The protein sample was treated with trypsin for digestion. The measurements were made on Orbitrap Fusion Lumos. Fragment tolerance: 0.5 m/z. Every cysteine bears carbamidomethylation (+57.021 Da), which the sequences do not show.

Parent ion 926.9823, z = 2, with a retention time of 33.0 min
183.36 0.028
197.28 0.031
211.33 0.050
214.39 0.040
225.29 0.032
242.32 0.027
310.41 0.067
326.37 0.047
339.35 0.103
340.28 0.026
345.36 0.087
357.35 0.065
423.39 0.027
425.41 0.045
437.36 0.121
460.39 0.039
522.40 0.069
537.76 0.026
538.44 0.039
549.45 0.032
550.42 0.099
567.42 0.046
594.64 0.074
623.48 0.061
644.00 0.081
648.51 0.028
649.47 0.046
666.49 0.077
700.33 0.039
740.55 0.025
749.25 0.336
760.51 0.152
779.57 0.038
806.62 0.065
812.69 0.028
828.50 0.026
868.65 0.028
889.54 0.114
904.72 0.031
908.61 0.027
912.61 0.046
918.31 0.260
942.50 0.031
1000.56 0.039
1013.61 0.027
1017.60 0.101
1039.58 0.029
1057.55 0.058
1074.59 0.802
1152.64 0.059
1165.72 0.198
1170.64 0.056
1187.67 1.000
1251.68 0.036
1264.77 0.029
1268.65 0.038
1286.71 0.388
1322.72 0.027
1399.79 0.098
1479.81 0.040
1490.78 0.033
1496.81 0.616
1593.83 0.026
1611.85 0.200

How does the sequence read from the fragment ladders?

With m/z 926.9823 and charge 2+, the precursor has a neutral mass of 1851.950 Da.

Series: y; read from: C-terminus; start: water plus a proton (19.018):
y? 345.36: +326.34 = a mass that would fit Y + Y
y? 460.39: +115.03 = D
y? 623.48: +163.09 = Y
y? 760.51: +137.03 = H
y? 889.54: +129.03 = E
y? 1017.60: +128.06 = K/Q
y? 1074.59: +56.99 = G
y? 1187.67: +113.08 = L/I
y? 1286.71: +99.04 = V
y? 1399.79: +113.08 = L/I
y? 1496.81: +97.02 = P
y? 1611.85: +115.04 = D
MH+ - last y ion: 241.11 = maybe K/Q + L/I; order not shown

b series | from N-terminus | start H+ (1.007):
b2 242.32: +241.31 = maybe K/Q + L/I; order not shown
b3 357.35: +115.03 = D
b5 567.42: +210.07 = maybe L/I + P; order not shown
b6 666.49: +99.07 = V
b7 779.57: +113.08 = L/I

Combined: [gap 241.31]DPLVLG(K/Q)EHYD[gap 326.34]. These steps give only the mass of each gap. L is written for L/I.

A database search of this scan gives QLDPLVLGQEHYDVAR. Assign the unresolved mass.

The gap of 241.31 is QL, calculated 241.143.
The gap of 326.34 is VAR, calculated 326.207.
Calculated mass 1851.948 Da; observed 1851.950 Da.

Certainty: 0.99
Fragment ions:
y(3) 345.36
y(4) 460.39
y(5) 623.48
y(6) 760.51
y(7) 889.54
y(8) 1017.60
y(9) 1074.59
y(9)++ 537.76
y(10) 1187.67
y(10)++ 594.64
y(11) 1286.71
y(11)++ 644.00
y(12) 1399.79
y(13) 1496.81
y(13)++ 749.25
y(14) 1611.85
y(14)++ 806.62
b(2) 242.32
b(3) 357.35
b(5) 567.42
b(6) 666.49
b(7) 779.57
y(8)-NH3 1000.56
y(9)-NH3 1057.55
y(10)-NH3 1170.64
y(11)-H2O 1268.65
y(13)-NH3 1479.81
y(14)-H2O 1593.83
b(2)-NH3 225.29
b(3)-H2O 339.35
b(4)-NH3 437.36
b(5)-H2O 549.45
b(5)-NH3 550.42
b(6)-H2O 648.51
b(6)-NH3 649.47
b(13)-H2O 1490.78
a(2) 214.39
precursor-H2O++ 918.31